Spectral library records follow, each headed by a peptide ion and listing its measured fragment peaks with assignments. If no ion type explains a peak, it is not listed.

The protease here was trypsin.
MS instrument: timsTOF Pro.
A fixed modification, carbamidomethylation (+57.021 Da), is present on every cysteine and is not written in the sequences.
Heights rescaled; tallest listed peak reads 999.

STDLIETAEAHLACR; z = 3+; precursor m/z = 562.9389
[286.102] 454 (b3-H2O)
[304.113] 114 (b3)
[318.120] 93 (y2-NH3)
[328.667] 160 (y5²⁺)
[364.184] 193 (y6²⁺)
[399.185] 70 (b4-H2O)
[406.185] 456 (y3)
[417.196] 140 (b4)
[514.748] 294 (y9²⁺)
[519.267] 603 (y4)
[570.264] 440 (y10-H2O²⁺)
[635.811] 185 (y11²⁺)
[636.311] 191 (y11²⁺ iso1)
[656.323] 863 (y5)
[727.359] 871 (y6)
[838.391] 62 (y7-H2O)
[856.401] 561 (y7)
[927.447] 720 (y8)
[1028.489] 753 (y9)
[1139.518] 232 (y10-H2O)
[1157.536] 999 (y10)
[1270.615] 89 (y11)
Reliability: very strong, 99%

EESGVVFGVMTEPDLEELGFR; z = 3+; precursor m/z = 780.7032
[379.204] 36 (y3)
[385.132] 38 (b4-H2O)
[484.201] 123 (b5-H2O)
[492.286] 48 (y4)
[502.207] 35 (b5)
[529.268] 38 (y9-H2O²⁺)
[583.268] 34 (b6-H2O)
[584.254] 27 (internal-PDLEE)
[601.283] 54 (b6)
[621.330] 78 (y5)
[653.324] 39 (y11²⁺)
[709.827] 23 (y12-H2O²⁺)
[748.350] 54 (b7)
[750.376] 172 (y6)
[805.364] 162 (b8)
[863.464] 73 (y7)
[886.418] 47 (b9-H2O)
[904.437] 172 (b9)
[978.485] 144 (y8)
[1075.536] 999 (y9)
[1118.508] 30 (b11-H2O)
[1204.574] 75 (y10)
[1305.623] 23 (y11)
[1721.816] 27 (y15-H2O)
Reliability: very strong, 99%

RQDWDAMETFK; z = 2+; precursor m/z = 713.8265
[294.179] 18 (y2)
[395.227] 22 (y3)
[400.193] 20 (b3)
[524.271] 12 (y4)
[701.297] 64 (b5)
[726.345] 24 (y6)
[772.334] 67 (b6)
[875.378] 13 (a7)
[903.373] 56 (b7)
[1004.420] 19 (a8)
[1027.451] 12 (y8)
[1032.416] 68 (b8)
[1105.466] 19 (a9)
[1115.452] 32 (b9-H2O)
[1133.464] 49 (b9)
[1252.535] 13 (y10-H2O)
[1280.531] 18 (b10)
[1426.641] 999 (parent)
Reliability: very strong, 99%

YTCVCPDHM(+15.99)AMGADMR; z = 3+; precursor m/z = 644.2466
[306.161] 83 (y2)
[343.140] 75 (internal-TCV-H2O)
[361.150] 63 (internal-TCV)
[549.238] 224 (y5)
[680.280] 61 (y6)
[751.322] 318 (y7)
[825.304] 75 (y14-NH3²⁺)
[833.809] 508 (y14²⁺)
[884.334] 634 (y15²⁺)
[1086.437] 75 (y10-CH4SO)
[1247.488] 999 (y11)
[1407.525] 919 (y12)
[1506.585] 362 (y13)
[1602.623] 385 (y14-CH4SO)
[1666.617] 647 (y14)
Reliability: very strong, 98%